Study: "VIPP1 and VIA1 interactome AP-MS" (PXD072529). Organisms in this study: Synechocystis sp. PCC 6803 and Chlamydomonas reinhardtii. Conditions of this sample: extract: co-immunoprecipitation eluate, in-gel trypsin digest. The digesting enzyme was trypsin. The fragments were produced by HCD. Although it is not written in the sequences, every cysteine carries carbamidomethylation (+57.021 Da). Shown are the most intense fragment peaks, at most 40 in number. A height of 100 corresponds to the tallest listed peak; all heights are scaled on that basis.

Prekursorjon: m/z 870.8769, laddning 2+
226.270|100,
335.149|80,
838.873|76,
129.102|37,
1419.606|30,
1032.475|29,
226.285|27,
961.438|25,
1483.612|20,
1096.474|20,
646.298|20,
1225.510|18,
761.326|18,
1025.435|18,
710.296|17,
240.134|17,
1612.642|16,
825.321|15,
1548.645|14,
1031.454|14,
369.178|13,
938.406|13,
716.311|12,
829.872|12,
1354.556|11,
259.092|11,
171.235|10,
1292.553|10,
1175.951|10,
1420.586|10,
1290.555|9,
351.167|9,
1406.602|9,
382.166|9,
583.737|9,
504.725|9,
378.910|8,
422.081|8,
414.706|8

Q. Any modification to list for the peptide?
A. Yes: oxidation on M10.

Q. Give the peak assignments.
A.
- 335.15: y2
- 838.87: precursor-CH4SO++
- 1419.61: y12-CH4SO
- 1032.48: y9-CH4SO
- 961.44: y8-CH4SO
- 1483.61: y12
- 1096.47: y9
- 646.30: b11++
- 1225.51: y10
- 761.33: y6-CH4SO
- 1025.44: y8
- 710.30: y5
- 240.13: b2-H2O
- 1612.64: y13
- 825.32: y6
- 1548.65: y13-CH4SO
- 1031.45: b9
- 369.18: b3-H2O
- 938.41: y7
- 716.31: b6
- 1354.56: y11
- 259.09: int(EE)
- 1290.56: y11-CH4SO
- 1406.60: b12

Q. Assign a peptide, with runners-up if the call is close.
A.
1. KEEEEASIDM[+15.9949]LDCR, 0.99

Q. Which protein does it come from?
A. tRNA-binding domain-containing protein (CHLRE_03g145967v5, A0A2K3DVD7, Chlamydomonas reinhardtii), residues 276 to 289.